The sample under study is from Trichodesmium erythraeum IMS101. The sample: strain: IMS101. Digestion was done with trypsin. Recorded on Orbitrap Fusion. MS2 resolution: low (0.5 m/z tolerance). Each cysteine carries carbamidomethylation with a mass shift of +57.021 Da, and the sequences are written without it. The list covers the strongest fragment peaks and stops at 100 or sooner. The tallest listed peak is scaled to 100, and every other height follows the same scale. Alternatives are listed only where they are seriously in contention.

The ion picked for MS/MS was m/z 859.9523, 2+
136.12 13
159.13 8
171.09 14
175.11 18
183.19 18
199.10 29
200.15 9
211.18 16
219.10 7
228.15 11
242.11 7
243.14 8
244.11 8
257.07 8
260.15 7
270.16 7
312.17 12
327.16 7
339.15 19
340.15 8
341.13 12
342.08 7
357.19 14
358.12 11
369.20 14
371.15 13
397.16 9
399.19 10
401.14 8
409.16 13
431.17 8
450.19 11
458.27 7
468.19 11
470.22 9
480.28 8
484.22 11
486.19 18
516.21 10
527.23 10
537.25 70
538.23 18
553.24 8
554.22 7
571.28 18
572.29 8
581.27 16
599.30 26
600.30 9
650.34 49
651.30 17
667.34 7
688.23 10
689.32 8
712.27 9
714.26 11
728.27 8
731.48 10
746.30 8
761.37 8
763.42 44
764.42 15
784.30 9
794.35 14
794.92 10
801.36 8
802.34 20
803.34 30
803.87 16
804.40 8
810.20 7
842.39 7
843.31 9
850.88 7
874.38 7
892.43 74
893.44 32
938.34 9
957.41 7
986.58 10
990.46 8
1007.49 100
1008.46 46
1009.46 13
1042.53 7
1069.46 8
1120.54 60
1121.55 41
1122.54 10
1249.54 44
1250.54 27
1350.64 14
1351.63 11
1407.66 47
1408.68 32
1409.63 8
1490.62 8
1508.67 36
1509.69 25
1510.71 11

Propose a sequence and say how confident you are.
LPTGTEIDEIIGAAYR
Certainty: 0.99

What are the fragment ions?
* 175.11 = y1+
* 409.16 = y3+
* 480.28 = y4+
* 537.25 = y5+
* 650.34 = y6+
* 763.42 = y7+
* 892.43 = y8+
* 1007.49 = y9+
* 1120.54 = y10+
* 1249.54 = y11+
* 1350.64 = y12+
* 1407.66 = y13+
* 1508.67 = y14+
* 803.34 = y15++
* 211.18 = b2+
* 312.17 = b3+
* 369.20 = b4+
* 470.22 = b5+
* 599.30 = b6+
* 712.27 = b7+
* 1069.46 = b10+
* 874.38 = y8-H2O+
* 990.46 = y9-NH3+
* 581.27 = b6-H2O+
* 938.34 = b9-H2O+
* 183.19 = a2+
* 341.13 = a4+
* 571.28 = a6+
* 850.88 = prec-H2O++
* 136.12 = Y immonium
* 538.23 = y5+ iso1
* 600.30 = b6+ iso1
* 651.30 = y6+ iso1
* 764.42 = y7+ iso1
* 893.44 = y8+ iso1
* 1008.46 = y9+ iso1
* 1121.55 = y10+ iso1
* 1250.54 = y11+ iso1
* 1351.63 = y12+ iso1
* 1408.68 = y13+ iso1
* 1509.69 = y14+ iso1

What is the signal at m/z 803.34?
That's y15++ at m/z 803.34, in other words the last 15 residues (PTGTEIDEIIGAAYR), charge 2+.